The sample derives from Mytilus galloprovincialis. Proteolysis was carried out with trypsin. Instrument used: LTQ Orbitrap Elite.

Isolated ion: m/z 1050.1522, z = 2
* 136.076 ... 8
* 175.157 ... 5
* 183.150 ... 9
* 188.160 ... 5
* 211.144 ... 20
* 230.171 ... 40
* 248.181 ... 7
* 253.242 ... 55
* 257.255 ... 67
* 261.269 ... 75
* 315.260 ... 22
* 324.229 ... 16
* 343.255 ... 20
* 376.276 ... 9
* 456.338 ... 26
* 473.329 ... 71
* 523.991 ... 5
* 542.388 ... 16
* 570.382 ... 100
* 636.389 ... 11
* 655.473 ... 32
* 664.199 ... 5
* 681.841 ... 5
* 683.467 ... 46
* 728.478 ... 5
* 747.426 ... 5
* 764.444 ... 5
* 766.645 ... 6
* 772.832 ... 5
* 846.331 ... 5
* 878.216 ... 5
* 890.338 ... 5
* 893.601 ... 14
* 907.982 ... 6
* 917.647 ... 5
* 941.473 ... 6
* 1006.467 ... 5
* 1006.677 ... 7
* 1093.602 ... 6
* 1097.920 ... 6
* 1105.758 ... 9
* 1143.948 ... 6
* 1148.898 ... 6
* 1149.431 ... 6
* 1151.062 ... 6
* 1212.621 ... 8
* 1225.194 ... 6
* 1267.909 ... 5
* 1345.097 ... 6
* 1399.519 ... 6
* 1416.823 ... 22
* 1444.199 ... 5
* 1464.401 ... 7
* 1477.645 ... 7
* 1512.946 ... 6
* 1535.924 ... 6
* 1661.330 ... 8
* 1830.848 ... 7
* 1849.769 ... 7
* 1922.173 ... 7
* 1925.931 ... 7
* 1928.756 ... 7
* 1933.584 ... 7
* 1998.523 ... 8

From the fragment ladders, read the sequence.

The precursor at m/z 1050.1522, charge 2+, has a neutral mass of 2098.290 Da.

y series | from C-terminus | start H2O + H+ (19.018):
y1 376.276: +357.258 = K(+229.16)
y2 473.329: +97.053 = P
y3 636.389: +163.060 = Y
y4 764.444: +128.055 = Q
y(n) 1093.602: +329.158 = an unresolved gap
y(n) 1416.823: +323.221 = an unresolved gap
MH+ - last y ion: 682.47 = an unresolved gap

b series from the N-terminal end, starting value H+ (1.007):
b1 343.255: +342.248 = L/I with the terminal +229.16
b2 456.338: +113.083 = L/I
b3 570.382: +114.044 = N
b4 683.467: +113.085 = L/I
b6 893.601: +210.134 = maybe L/I + P; order not shown
b7 1006.677: +113.076 = L/I
b8 1105.758: +99.081 = V

Between the cleavages of b 1105.758 and y 764.444, by the precursor mass: 230.10 = maybe E + T, or M + V; order not shown

Sequence with mass gaps: [TMT6plex]-LLNL(210.134 Da)LV(230.10 Da)QYPK[TMT6plex]. I and L are not distinguished.

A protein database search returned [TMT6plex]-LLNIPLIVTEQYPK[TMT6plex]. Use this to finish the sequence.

210.134 = PL (calculated 210.137)
230.10 = TE (calculated 230.090)
Whole peptide: calculated 2098.281 Da, measured 2098.290.

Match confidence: confident, 99%
Labelled peaks: 376.28 y1, 473.33 y2, 636.39 y3, 764.44 y4, 1093.60 y7, 1416.82 y10, 343.26 b1, 456.34 b2, 570.38 b3, 683.47 b4, 893.60 b6, 1006.68 b7, 1105.76 b8, 747.43 y4-NH3, 315.26 a1, 542.39 a3, 655.47 a4, 183.15 int. IP-CO, 211.14 int. IP, 324.23 int. IPL, 136.08 imm Y, 230.17 whole tag